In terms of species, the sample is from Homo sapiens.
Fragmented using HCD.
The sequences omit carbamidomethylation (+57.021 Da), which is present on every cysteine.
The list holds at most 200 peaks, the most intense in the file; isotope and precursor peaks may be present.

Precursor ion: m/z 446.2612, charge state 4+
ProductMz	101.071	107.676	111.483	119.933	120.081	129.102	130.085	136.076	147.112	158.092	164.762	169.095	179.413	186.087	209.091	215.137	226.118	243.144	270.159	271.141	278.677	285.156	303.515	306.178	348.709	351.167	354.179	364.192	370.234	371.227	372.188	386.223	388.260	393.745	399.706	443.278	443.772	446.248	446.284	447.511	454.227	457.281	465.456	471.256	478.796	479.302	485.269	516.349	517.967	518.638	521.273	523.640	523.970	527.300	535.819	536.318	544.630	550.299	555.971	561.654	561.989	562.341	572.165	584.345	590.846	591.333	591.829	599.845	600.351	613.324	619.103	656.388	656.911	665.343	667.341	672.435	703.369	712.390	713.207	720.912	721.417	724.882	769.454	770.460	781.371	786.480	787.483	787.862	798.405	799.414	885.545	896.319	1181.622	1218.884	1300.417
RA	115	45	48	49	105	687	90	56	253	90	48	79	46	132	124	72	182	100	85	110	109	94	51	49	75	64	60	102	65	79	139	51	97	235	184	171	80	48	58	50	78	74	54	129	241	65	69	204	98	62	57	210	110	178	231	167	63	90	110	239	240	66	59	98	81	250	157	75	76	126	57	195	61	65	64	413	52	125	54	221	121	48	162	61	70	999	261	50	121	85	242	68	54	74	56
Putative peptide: VNKEIQNAVNGVKQIK
Estimated probability: 0.99
Lower-ranked matches: none
Mods: none; Formula: C77H136N24O24; Calculated mass: 1781.0159 Da; Matched intensity: 66%; Bonds covered: 13 of 15; Source protein: Clusterin (CLU, P10909); Position in protein: 42-57; Species: Homo sapiens; Neutral mass: 1781.016 Da
Peak identities: 786.48 is y7, 129.10 is y1-H2O, 672.44 is y6, 787.48 is y7 isotope, 147.11 is y1, 591.33 is y11-NH3++, 885.55 is y8, 478.80 is y9++, 561.99 is y15+++ isotope, 561.65 is y15+++, 393.75 is y7++, 535.82 is y10++, 720.91 is y13++, 523.64 is y14+++, 516.35 is y4, 656.39 is y12++, 527.30 is y10-NH3++, 443.28 is y8++, 536.32 is y10++ isotope, 769.45 is y7-NH3, 372.19 is internal-NKE, 186.09 is internal-NA, 471.26 is b4, 712.39 is b6, 721.42 is y13++ isotope, 101.07 is imm Q, 271.14 is internal-VNG, 523.97 is y14+++ isotope, 243.14 is internal-NK, 584.35 is b5, 388.26 is y3, 285.16 is internal-NAV, 158.09 is internal-NA-CO, 130.09 is y1-NH3, 371.23 is y3-NH3, 454.23 is b4-NH3, 600.35 is y11++ isotope, 599.85 is y11++, 485.27 is internal-NKEI, 479.30 is y9++ isotope, 770.46 is y7-NH3 isotope, 354.18 is internal-NKE-H2O